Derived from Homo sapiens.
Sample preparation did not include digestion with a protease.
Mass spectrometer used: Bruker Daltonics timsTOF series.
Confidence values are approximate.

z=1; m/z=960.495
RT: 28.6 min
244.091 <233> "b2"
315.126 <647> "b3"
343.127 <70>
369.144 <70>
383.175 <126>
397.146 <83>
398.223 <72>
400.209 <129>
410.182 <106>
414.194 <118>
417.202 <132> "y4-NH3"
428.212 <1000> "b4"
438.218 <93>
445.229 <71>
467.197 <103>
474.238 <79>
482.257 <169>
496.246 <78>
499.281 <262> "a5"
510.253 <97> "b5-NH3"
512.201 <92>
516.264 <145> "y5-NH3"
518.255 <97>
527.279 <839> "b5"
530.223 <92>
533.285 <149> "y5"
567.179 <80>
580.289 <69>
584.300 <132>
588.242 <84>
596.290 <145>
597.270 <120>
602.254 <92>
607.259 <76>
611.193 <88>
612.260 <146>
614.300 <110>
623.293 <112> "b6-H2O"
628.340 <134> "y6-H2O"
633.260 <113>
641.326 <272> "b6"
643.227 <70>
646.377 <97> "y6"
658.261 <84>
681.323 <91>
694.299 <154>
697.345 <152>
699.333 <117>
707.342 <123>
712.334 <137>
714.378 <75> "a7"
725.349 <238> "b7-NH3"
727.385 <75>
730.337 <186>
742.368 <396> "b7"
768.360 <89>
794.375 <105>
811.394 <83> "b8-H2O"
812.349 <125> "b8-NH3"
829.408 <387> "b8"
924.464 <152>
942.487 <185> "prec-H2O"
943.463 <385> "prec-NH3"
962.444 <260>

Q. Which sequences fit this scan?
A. NEALVNTSL
Estimated probability: 0.99
Other candidates: none found

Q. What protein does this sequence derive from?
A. Neurobeachin-like protein 1 (NBEAL1, Q6ZS30), residues 1193 to 1201.

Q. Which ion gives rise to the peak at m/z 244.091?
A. For m/z 244.091, the assignment is b2: the first 2 residues (NE), charge 1+.

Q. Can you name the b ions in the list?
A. b2, b3, b4, b5, b6, b7 and b8.

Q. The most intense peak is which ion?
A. m/z 428.212, ion b4, the first 4 residues (NEAL), charge 1+.